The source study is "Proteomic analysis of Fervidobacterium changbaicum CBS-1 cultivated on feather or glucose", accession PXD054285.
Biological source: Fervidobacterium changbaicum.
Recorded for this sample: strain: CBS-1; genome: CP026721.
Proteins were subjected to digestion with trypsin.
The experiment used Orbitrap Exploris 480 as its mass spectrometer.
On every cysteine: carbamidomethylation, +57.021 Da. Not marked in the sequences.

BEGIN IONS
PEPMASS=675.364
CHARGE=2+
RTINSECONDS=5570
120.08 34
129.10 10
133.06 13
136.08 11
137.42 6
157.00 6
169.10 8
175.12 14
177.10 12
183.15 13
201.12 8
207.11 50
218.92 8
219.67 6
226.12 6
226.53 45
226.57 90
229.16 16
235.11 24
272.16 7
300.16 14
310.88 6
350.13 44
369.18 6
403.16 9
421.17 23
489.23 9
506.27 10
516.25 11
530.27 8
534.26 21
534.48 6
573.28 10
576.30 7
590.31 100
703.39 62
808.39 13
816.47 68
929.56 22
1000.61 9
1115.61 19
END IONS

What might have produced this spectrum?
SFDALIIPGGFGR
ID confidence: near certain, 99%

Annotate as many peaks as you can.
120.08: F immonium
175.12: y1
207.11: a2
235.11: b2
300.16: int DAL
350.13: b3
403.16: b4-H2O
421.17: b4
516.25: b5-H2O
534.26: b5
573.28: y6-NH3
590.31: y6
703.39: y7
816.47: y8
929.56: y9
1115.61: y11

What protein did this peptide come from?
CTP synthase (pyrG, A0ABX5QUF2), residues 334 to 346.

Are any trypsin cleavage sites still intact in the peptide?
Zero missed sites.